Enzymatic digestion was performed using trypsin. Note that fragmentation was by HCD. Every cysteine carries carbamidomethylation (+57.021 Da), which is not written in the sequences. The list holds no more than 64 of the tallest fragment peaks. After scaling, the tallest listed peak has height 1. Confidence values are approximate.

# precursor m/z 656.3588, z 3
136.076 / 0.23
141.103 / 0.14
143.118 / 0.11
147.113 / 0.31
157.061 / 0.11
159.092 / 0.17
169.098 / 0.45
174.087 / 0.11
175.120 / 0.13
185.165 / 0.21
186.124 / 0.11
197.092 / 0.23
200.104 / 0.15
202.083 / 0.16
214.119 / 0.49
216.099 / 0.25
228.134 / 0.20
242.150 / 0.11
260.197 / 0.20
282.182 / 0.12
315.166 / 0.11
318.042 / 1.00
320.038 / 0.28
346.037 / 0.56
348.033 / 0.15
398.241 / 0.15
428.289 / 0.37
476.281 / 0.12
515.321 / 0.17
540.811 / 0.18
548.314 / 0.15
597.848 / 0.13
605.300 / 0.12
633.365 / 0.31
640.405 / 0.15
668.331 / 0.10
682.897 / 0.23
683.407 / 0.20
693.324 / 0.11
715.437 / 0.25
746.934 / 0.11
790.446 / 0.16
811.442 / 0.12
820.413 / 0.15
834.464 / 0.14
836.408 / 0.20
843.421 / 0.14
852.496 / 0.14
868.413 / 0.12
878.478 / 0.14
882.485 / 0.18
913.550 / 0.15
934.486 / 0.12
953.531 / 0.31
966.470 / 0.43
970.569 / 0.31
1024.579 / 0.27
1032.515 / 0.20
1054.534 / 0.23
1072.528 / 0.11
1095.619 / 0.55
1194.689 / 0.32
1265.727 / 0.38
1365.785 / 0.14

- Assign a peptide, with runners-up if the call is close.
  VNSSSQVAVAATHSLSPALK
Reliability: 99%

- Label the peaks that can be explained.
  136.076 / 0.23 ?
141.103 / 0.14 ?
143.118 / 0.11 ?
147.113 / 0.31 y1
157.061 / 0.11 ?
159.092 / 0.17 ?
169.098 / 0.45 ?
174.087 / 0.11 ?
175.120 / 0.13 ?
185.165 / 0.21 ?
186.124 / 0.11 a2
197.092 / 0.23 b2-NH3
200.104 / 0.15 ?
202.083 / 0.16 ?
214.119 / 0.49 b2
216.099 / 0.25 ?
228.134 / 0.20 ?
242.150 / 0.11 internal AVA
260.197 / 0.20 y2
282.182 / 0.12 internal PAL
315.166 / 0.11 internal SQV
318.042 / 1.00 ?
320.038 / 0.28 ?
346.037 / 0.56 ?
348.033 / 0.15 ?
398.241 / 0.15 internal QVAV
428.289 / 0.37 y4
476.281 / 0.12 ?
515.321 / 0.17 y5
540.811 / 0.18 ?
548.314 / 0.15 y11++
597.848 / 0.13 y12++
605.300 / 0.12 ?
633.365 / 0.31 y13++
640.405 / 0.15 ?
668.331 / 0.10 ?
682.897 / 0.23 y14++
683.407 / 0.20 ?
693.324 / 0.11 ?
715.437 / 0.25 y7
746.934 / 0.11 y15++
790.446 / 0.16 y16++
811.442 / 0.12 ?
820.413 / 0.15 ?
834.464 / 0.14 ?
836.408 / 0.20 ?
843.421 / 0.14 ?
852.496 / 0.14 y8
868.413 / 0.12 ?
878.478 / 0.14 ?
882.485 / 0.18 ?
913.550 / 0.15 ?
934.486 / 0.12 ?
953.531 / 0.31 ?
966.470 / 0.43 ?
970.569 / 0.31 ?
1024.579 / 0.27 y10
1032.515 / 0.20 ?
1054.534 / 0.23 ?
1072.528 / 0.11 ?
1095.619 / 0.55 y11
1194.689 / 0.32 y12
1265.727 / 0.38 y13
1365.785 / 0.14 ?

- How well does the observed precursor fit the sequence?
  The error is +3.2 ppm relative to the theoretical m/z of 656.3567.